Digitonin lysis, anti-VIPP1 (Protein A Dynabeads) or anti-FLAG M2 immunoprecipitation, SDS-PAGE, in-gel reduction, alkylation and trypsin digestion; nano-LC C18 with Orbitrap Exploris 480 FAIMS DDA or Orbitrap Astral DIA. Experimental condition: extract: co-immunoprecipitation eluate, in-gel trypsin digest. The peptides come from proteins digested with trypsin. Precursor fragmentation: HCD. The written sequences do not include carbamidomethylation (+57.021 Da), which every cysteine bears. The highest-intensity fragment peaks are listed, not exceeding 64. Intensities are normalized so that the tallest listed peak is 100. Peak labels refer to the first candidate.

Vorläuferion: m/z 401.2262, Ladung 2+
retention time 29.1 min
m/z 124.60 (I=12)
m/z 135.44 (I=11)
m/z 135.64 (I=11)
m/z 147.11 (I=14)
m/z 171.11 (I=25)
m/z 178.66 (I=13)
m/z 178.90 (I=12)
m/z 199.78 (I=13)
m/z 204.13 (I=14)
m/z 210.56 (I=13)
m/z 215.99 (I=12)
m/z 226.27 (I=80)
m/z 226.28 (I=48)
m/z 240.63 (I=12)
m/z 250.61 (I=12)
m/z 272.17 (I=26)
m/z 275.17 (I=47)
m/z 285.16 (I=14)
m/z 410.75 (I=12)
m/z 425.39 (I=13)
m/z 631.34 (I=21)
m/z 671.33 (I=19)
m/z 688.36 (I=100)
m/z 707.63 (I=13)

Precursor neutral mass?
The m/z less the proton mass (1.00728), all multiplied by 2, is 800.438 Da.

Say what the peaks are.
y1 +K	147.11
y2 +G	204.13
y3 +A	275.17
y6 +NLE	631.34
y7 +G	688.36
b2 +LG	171.11
b3 +N	285.16
y7-NH3	671.33

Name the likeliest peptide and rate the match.
LGNLEAGK
Probability: 0.99
Not ruled out: none

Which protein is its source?
SAM domain-containing protein (CHLRE_10g419950v5, A0A2K3D937, Chlamydomonas reinhardtii), residues 246 to 253.

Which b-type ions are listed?
b2 and b3.